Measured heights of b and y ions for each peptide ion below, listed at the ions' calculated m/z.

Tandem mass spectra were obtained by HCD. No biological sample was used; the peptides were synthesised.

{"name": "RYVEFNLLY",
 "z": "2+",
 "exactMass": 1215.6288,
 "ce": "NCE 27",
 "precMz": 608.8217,
 "productMz": [182.08,295.17,348.18,405.20,419.24,461.74,518.28,548.28,695.35,809.39,922.48,1035.56],
 "I": [32,31,3,34,4,39,4,11,7,69,100,25],
 "annotation": ["y1","y2","b5++","b6++","b3","b7++","b8++","b4","b5","b6","b7","b8"]}

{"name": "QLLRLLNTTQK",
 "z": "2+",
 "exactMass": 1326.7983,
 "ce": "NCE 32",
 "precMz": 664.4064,
 "productMz": [147.11,242.15,275.17,376.22,476.80,477.27,487.29,511.34,527.32,591.31,624.42,704.39,737.50,817.48,851.55,952.59,973.58,1053.64,1086.66,1181.70,1199.75],
 "I": [100,27,47,40,7,20,13,20,13,27,13,13,47,13,67,40,13,80,13,53,13],
 "annotation": ["y1","b2","y2","y3","b8++","y4","y8++","b4","b9++","y5","b5","y6","b6","y7","b7","b8","y8","b9","y9","b10","y10"]}

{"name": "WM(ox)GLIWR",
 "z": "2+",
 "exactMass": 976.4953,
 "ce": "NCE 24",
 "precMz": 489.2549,
 "productMz": [175.12,334.12,361.20,391.14,396.22,474.28,504.23,587.37,617.31,644.39,791.42],
 "I": [14,24,8,4,4,14,4,7,2,100,38],
 "annotation": ["y1","b2","y2","b3","y6++","y3","b4","y4","b5","y5","y6"]}

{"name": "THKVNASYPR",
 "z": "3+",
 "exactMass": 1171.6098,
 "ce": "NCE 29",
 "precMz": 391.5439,
 "productMz": [136.59,175.12,218.12,239.11,272.17,290.66,326.18,367.21,369.70,435.24,466.28,467.76,522.27,536.29,580.32,593.30,651.36,707.35,806.42,934.51],
 "I": [4,26,4,34,97,3,3,6,3,59,16,21,100,16,4,32,2,23,21,5],
 "annotation": ["y2++","y1","y3++","b2","y2","b5++","b6++","b3","b7++","y3","b4","y8++","y4","y9++","b5","y5","b6","y6","y7","y8"]}

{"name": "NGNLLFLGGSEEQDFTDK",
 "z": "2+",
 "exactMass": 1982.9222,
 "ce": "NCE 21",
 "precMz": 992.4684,
 "productMz": [147.11,172.07,262.14,286.11,363.19,399.20,510.26,512.28,625.28,659.35,753.34,772.44,793.37,829.46,849.91,882.38,906.94,973.51,1011.43,1098.46,1102.55,1155.48,1212.50,1231.60,1325.59,1359.65,1472.65,1474.68,1585.74,1621.75],
 "I": [4,3,4,17,12,31,7,23,16,22,5,17,3,9,3,5,3,3,9,13,3,32,100,3,52,3,66,5,22,5],
 "annotation": ["y1","b2","y2","b3","y3","b4","y4","b5","y5","b6","y6","b7","y14++","b8","y15++","y7","y16++","b10","y8","y9","b11","y10","y11","b12","y12","b13","y13","b14","y14","b15"]}

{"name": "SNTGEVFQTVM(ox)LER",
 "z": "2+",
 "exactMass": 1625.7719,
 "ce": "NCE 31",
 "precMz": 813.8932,
 "productMz": [175.12,202.08,303.13,304.16,360.15,417.25,489.19,564.28,588.26,634.32,663.35,764.40,892.46,1039.52,1138.59,1267.64,1324.66,1425.70],
 "I": [28,32,15,9,4,13,17,21,9,3,16,43,47,100,47,11,21,3],
 "annotation": ["y1","b2","b3","y2","b4","y3","b5","y4","b6","y10++","y5","y6","y7","y8","y9","y10","y11","y12"]}

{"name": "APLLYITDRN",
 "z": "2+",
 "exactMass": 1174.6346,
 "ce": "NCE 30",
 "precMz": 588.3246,
 "productMz": [169.10,282.18,289.16,395.27,404.19,505.24,552.81,558.33,618.32,671.41,781.38,894.47,1007.55],
 "I": [31,42,8,22,6,28,24,8,44,3,100,57,30],
 "annotation": ["b2","b3","y2","b4","y3","y4","y9++","b5","y5","b6","y6","y7","y8"]}

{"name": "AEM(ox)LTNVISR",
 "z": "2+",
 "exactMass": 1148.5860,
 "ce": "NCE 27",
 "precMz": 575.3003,
 "productMz": [175.12,201.09,262.15,348.12,375.24,461.21,474.30,475.26,539.78,562.25,588.35,676.30,689.39,775.37,802.48,888.45,949.51],
 "I": [7,27,31,48,33,10,17,72,8,9,48,2,100,10,81,4,42],
 "annotation": ["y1","b2","y2","b3","y3","b4","y4","y8++","y9++","b5","y5","b6","y6","b7","y7","b8","y8"]}

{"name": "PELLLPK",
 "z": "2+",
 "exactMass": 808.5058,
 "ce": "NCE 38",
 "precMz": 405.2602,
 "productMz": [147.11,227.10,244.17,340.19,357.25,453.27,470.33,583.42,712.46],
 "I": [25,65,100,65,11,15,1,4,2],
 "annotation": ["y1","b2","y2","b3","y3","b4","y4","y5","y6"]}

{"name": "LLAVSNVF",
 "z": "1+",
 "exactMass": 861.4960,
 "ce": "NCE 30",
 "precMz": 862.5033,
 "productMz": [166.09,227.18,265.15,298.21,379.20,397.28,466.23,484.31,598.36,697.42],
 "I": [5,50,9,100,3,20,4,7,19,21],
 "annotation": ["y1","b2","y2","b3","y3","b4","y4","b5","b6","b7"]}

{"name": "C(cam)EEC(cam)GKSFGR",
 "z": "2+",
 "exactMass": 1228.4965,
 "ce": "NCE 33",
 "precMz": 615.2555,
 "productMz": [175.12,232.14,290.08,379.21,406.20,419.12,466.24,470.72,535.24,594.34,651.36,811.39,940.43,1069.47],
 "I": [35,9,86,16,21,50,84,39,18,20,78,84,100,13],
 "annotation": ["y1","y2","b2","y3","y7++","b3","y4","y8++","y9++","y5","y6","y7","y8","y9"]}